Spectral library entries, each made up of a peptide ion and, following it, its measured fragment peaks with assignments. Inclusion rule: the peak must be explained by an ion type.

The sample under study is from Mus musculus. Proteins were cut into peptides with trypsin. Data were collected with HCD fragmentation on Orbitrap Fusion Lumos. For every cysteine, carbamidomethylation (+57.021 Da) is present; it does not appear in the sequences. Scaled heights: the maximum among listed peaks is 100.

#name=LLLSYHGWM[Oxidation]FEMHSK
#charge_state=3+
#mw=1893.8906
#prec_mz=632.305
| m/z | Intensität | Zuordnung |
| ----- | ----- | ----- |
| 199.18 | 100.00 | a2 |
| 834.86 | 89.06 | y13++ |
| 778.33 | 46.66 | y12++ |
| 1168.48 | 42.24 | y9 |
| 227.18 | 39.94 | b2 |
| 802.86 | 37.45 | y13-CH4SO++ |
| 653.28 | 26.83 | y10++ |
| 1104.49 | 25.78 | y9-CH4SO |
| 891.40 | 24.68 | y14++ |
| 825.86 | 16.15 | y13-H2O++ |
| 734.81 | 15.44 | y11++ |
| 371.20 | 15.12 | y3 |
| 746.33 | 14.72 | y12-CH4SO++ |
| 621.28 | 14.36 | y10-CH4SO++ |
| 234.14 | 13.93 | y2 |
| 859.41 | 13.24 | y14-CH4SO++ |
| 502.25 | 12.57 | y4 |
| 925.39 | 11.97 | y7 |
| 501.24 | 10.17 | internal-LSYH |
| 388.16 | 9.79 | internal-SYH |
| 1111.46 | 9.30 | y8 |
| 861.39 | 8.51 | y7-CH4SO |
| 1047.46 | 7.86 | y8-CH4SO |
| 301.13 | 7.23 | internal-YH |
| 1150.48 | 5.98 | y9-H2O |
| 644.27 | 5.75 | y10-H2O++ |
| 1305.54 | 5.31 | y10 |
| 882.41 | 5.19 | y14-H2O++ |
Estimated probability: 0.98

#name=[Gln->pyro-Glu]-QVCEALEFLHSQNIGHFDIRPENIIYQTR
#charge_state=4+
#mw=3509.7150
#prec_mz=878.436
| m/z | Intensität | Zuordnung |
| ----- | ----- | ----- |
| 701.89 | 100.00 | y11++ |
| 371.14 | 51.03 | b3 |
| 500.18 | 49.12 | b4 |
| 929.98 | 46.61 | y15++ |
| 1151.09 | 46.14 | y19++ |
| 900.47 | 38.96 | y22+++ iso1 |
| 290.08 | 35.72 | internal-CE |
| 571.22 | 35.16 | b5 |
| 813.40 | 34.55 | y20+++ |
| 980.86 | 34.28 | y24+++ |
| 1219.64 | 24.02 | y20++ |
| 361.12 | 21.67 | internal-CEA |
| 1043.53 | 20.47 | y17++ |
| 833.44 | 20.21 | y13++ iso1 |
| 1047.55 | 19.71 | y26+++ |
| 900.14 | 19.46 | y22+++ |
| 944.45 | 15.98 | b24+++ |
| 1133.59 | 15.95 | y9 |
| 832.94 | 15.45 | y13++ |
| 1107.56 | 14.67 | y18++ |
| 986.52 | 13.45 | y16++ |
Estimated probability: 0.99

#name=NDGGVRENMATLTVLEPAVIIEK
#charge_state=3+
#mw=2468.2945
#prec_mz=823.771
| m/z | Intensität | Zuordnung |
| ----- | ----- | ----- |
| 769.48 | 100.00 | y7 |
| 1011.61 | 88.43 | y9 |
| 1044.46 | 52.39 | b10 |
| 898.52 | 49.49 | y8 |
| 671.31 | 45.51 | b13-H2O++ |
| 1145.49 | 36.67 | b11 |
| 564.25 | 28.59 | b11-H2O++ |
| 1211.72 | 27.61 | y11 |
| 1127.48 | 26.17 | b11-H2O |
| 1110.67 | 26.15 | y10 |
| 1341.61 | 25.78 | b13-H2O |
| 573.25 | 21.62 | b11++ |
| 381.25 | 21.56 | internal-PAVI |
| 973.42 | 20.41 | b9 |
| 623.38 | 19.87 | internal-PAVIIE |
| 502.32 | 19.45 | y4 |
| 680.32 | 19.04 | b13++ |
| 1258.59 | 18.81 | b12 |
| 268.16 | 17.61 | internal-PAV |
| 842.38 | 15.91 | b8 |
| 880.51 | 11.87 | y8-H2O |
| 522.73 | 11.76 | b10++ |
| 187.14 | 11.52 | internal-TL-CO |
| 487.21 | 11.47 | b9++ |
| 389.24 | 10.85 | y3 |
| 215.14 | 10.53 | internal-TL |
| 494.33 | 9.62 | internal-PAVII |
| 1359.63 | 9.27 | b13 |
| 620.79 | 8.70 | b12-H2O++ |
| 1230.59 | 7.98 | a12 |
| 601.39 | 7.50 | y5 |
| 1458.70 | 7.32 | b14 |
Estimated probability: 0.99

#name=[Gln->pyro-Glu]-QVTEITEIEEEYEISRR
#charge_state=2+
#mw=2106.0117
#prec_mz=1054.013
| m/z | Intensität | Zuordnung |
| ----- | ----- | ----- |
| 1045.50 | 100.00 | precursor-NH3++ |
| 441.20 | 58.51 | b4 |
| 1044.99 | 51.43 | precursor-H2O++ |
| 1193.54 | 45.30 | y9-NH3 |
| 834.42 | 43.73 | y13++ iso1 |
| 662.33 | 43.65 | y10++ |
| 175.12 | 43.40 | y1 |
| 1537.71 | 42.19 | y12-NH3 iso1 |
| 1536.71 | 39.62 | y12-NH3 |
| 423.19 | 34.48 | b4-H2O |
| 554.28 | 33.46 | b5 |
| 833.92 | 32.96 | y13++ |
| 637.32 | 32.10 | b6-H2O |
| 766.36 | 29.79 | b7-H2O |
| 231.10 | 28.26 | internal-TE |
| 1306.62 | 28.01 | y10-NH3 |
| 312.15 | 27.86 | b3 |
| 655.33 | 23.81 | b6 |
| 541.27 | 22.65 | y8++ |
| 531.33 | 21.35 | y4 |
| 1081.53 | 18.93 | y8 |
| 1435.66 | 18.24 | y11-NH3 |
| 823.44 | 17.96 | y6 |
| 1064.49 | 17.55 | y8-NH3 |
| 777.87 | 15.89 | y12++ iso1 |
| 935.46 | 15.84 | y7-NH3 |
| 213.09 | 15.40 | internal-TE-H2O |
| 897.46 | 15.12 | b8 |
| 952.48 | 14.47 | y7 |
| 1553.74 | 14.21 | y12 |
| 777.37 | 14.17 | y12++ |
| 806.42 | 13.00 | y6-NH3 |
Estimated probability: 0.99